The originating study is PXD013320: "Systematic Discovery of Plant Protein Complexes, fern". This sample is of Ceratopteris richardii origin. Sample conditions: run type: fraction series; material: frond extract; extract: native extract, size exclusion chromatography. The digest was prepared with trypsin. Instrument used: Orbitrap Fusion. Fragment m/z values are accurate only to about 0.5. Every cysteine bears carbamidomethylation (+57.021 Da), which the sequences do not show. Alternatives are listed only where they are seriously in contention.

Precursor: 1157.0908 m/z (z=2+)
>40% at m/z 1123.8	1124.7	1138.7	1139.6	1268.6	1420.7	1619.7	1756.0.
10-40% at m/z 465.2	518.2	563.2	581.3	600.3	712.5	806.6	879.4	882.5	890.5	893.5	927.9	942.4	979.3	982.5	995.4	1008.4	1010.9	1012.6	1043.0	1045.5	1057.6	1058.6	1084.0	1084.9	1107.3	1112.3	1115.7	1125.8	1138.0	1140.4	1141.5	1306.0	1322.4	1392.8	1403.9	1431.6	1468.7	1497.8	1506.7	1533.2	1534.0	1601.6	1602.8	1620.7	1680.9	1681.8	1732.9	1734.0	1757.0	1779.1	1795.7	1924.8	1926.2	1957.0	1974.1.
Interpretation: KPNQLISTYIFDLFDENQK
Estimated confidence: confident, 99%
Mods: none | Chemical formula: C106H161N25O33 | Error: -0.8 ppm | Matched intensity: 35% | Bond coverage: 9 of 18 | Source protein: Uncharacterized protein (KP509_32G025300, A0A8T2QU10) | Organism: Ceratopteris richardii | Neutral mass: 2312.167 Da | Order not fixed by the main ion series: K1-N3, Q4-L5, S7-T8, I10-F11, L13-F14, E16-K19
Peak annotations: 518.2 [y4]; 893.5 [y7 +LFD]; 1008.4 [y8 +D]; 1268.6 [y10 +IF]; 1431.6 [y11 +Y]; 1619.7 [y13 +ST]; 1732.9 [y14 +I]; 1974.1 [y16 +QL]; 581.3 [b5]; 882.5 [b8 +IST]; 1045.5 [b9 +Y]; 1420.7 [b12 +IFD]; 1680.9 [b14 +LF]; 1957.0 [y16-NH3]; 563.2 [b5-H2O]; 1084.0 [b18 2+ or y18-H2O 2+]; 1620.7 [y13 M+1]; 1681.8 [b14 M+1]; 1734.0 [y14 M+1]